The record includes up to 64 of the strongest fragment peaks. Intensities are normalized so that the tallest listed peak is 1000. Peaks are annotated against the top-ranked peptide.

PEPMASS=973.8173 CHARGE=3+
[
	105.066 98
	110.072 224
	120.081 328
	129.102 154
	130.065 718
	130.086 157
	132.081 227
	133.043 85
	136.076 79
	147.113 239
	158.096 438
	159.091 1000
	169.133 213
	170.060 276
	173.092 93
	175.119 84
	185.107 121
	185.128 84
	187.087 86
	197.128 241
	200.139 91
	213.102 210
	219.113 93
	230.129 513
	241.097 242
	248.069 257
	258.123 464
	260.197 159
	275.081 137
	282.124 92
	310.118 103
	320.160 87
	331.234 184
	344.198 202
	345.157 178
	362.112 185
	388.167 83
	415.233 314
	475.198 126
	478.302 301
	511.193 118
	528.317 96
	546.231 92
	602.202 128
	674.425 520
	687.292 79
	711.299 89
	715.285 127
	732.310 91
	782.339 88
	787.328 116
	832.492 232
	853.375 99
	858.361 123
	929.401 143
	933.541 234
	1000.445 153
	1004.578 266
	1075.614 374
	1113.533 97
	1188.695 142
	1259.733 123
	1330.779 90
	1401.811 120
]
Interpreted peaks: 147.11 = y1 +K, 260.20 = y2 +I, 331.23 = y3 +A, 478.30 = y4 +F, 674.43 = y6 +PV, 832.49 = y8 +GT, 933.54 = y9 +T, 1004.58 = y10 +A, 1075.61 = y11 +A, 1188.70 = y12 +I, 1259.73 = y13 +A, 1330.78 = y14 +A, 1401.81 = y15 +A, 258.12 = b2 +WA, 345.16 = b3 +S, 732.31 = b6 +C(+57.02)NI, 129.10 = y1-H2O, 130.09 = y1-NH3, 602.20 = b5-NH3, 715.29 = b6-NH3, 230.13 = a2, 169.13 = int(PV-CO), 173.09 = int(AT), 185.13 = int(AI), 197.13 = int(PV), 219.11 = int(FA), 248.07 = int(SC(+57.02)), 275.08 = int(C(+57.02)N), 344.20 = int(PVF), 362.11 = int(SC(+57.02)N), 388.17 = int(C(+57.02)NI), 415.23 = int(PVFA), 475.20 = int(SC(+57.02)NI), 528.32 = int(PVFAI), 110.07 = imm H, 120.08 = imm F, 133.04 = imm C(cam), 159.09 = imm W
Top hit: WASC(+57.02)NIFSTQDHAAAAIAATGTPVFAIK, probability 99%
Theoretical neutral mass: 2918.4385 Da; Precursor error: -2.9 ppm; Share of listed intensity explained: 67%; Cleavages seen: 16 of 27; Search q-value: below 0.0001

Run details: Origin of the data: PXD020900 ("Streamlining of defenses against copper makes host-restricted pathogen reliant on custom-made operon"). Sample species: Bordetella bronchiseptica. Sample conditions: material: cells; medium: Stainer-Scholte medium. For digestion, trypsin was used. The mass spectrometer was Q Exactive.